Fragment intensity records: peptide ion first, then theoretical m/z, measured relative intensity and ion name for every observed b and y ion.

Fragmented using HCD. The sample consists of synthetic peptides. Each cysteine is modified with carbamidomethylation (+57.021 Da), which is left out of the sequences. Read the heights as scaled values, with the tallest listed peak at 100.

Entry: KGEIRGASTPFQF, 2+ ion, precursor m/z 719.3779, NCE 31
166.086	6	y1+
186.124	2	b2+
294.145	32	y2+
315.166	4	b3+
428.250	2	b4+
441.213	3	y3+
450.749	12	b9++
499.275	21	b10++
538.266	38	y4+
572.809	50	b11++
584.352	6	b5+
636.838	100	b12++
639.314	5	y5+
712.410	6	b7+
799.442	6	b8+
900.490	54	b9+
1010.505	3	y9+
1123.589	5	y10+
1144.611	57	b11+
1309.654	12	y12+

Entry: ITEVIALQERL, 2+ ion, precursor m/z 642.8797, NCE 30
132.102	2	y1+
215.139	32	b2+
288.203	8	y2+
344.182	38	b3+
417.246	12	y3+
421.758	3	y7++
443.250	38	b4+
545.304	31	y4+
556.334	5	b5+
577.332	2	b10++
627.371	6	b6+
658.388	43	y5+
729.425	100	y6+
842.509	90	y7+
941.578	34	y8+
1070.620	40	y9+
1153.658	2	b10+
1171.668	14	y10+

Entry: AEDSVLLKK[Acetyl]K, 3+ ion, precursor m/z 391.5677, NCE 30
147.113	9	y1+
159.113	15	y2++
201.087	33	b2+
279.702	4	y4++
316.114	3	b3+
317.218	66	y2+
336.244	30	y5++
385.779	27	y6++
429.295	36	y7++
445.313	59	y3+
486.808	64	y8++
551.329	25	y9++
558.397	81	y4+
671.481	100	y5+
770.550	16	y6+
857.582	10	y7+
972.609	1	y8+

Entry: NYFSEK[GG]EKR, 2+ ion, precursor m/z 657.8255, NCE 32
175.119	15	y1+
278.114	35	b2+
303.214	18	y2+
425.182	21	b3+
432.257	7	y3+
445.738	13	y6++
512.214	2	b4+
519.272	47	y7++
600.804	35	y8++
674.394	16	y4+
803.437	18	y5+
890.469	90	y6+
1012.437	3	b7+
1037.537	100	y7+